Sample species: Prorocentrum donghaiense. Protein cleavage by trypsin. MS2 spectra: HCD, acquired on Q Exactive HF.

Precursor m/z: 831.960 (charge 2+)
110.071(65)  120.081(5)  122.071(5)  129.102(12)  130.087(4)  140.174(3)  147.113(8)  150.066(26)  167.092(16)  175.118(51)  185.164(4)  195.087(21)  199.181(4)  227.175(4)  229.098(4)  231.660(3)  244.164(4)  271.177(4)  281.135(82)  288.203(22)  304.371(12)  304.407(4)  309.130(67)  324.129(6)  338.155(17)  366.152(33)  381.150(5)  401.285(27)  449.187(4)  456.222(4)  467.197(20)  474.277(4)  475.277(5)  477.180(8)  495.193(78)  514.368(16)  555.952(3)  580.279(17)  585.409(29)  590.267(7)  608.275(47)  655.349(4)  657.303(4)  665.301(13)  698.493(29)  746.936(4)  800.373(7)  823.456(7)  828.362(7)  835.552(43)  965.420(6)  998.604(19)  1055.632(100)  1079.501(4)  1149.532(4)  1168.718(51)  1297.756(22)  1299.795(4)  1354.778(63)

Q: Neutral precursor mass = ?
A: Evaluating 2 × (m/z − 1.00728) gives 1661.905 Da.

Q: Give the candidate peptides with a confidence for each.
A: GGGHGEIGYHLALLLR
Assignment confidence: confident

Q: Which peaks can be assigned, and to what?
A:
110.071 Imm-H
167.092 internal GH-CO
175.118 y1
195.087 internal GH
199.181 internal LL-CO
227.175 internal LL
271.177 y2-NH3
281.135 a4
288.203 y2
309.130 b4
324.129 internal HGE
338.155 a5
366.152 b5
381.150 internal GHGE
401.285 y3
467.197 a6
477.180 b6-H2O
495.193 b6
514.368 y4
580.279 a7
585.409 y5
590.267 b7-H2O
608.275 b7
665.301 b8
698.493 y6
823.456 prec-NH3²⁺
828.362 b9
835.552 y7
965.420 b10
998.604 y8
1055.632 y9
1149.532 b12
1168.718 y10
1297.756 y11
1354.778 y12

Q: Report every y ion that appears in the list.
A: y1, y2, y3, y4, y5, y6, y7, y8, y9, y10, y11 and y12.

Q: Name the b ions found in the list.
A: b4, b5, b6, b7, b8, b9, b10 and b12.

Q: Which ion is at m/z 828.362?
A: The ion b9 gives the peak at m/z 828.362; it corresponds to the first 9 residues (GGGHGEIGY), charge 1+.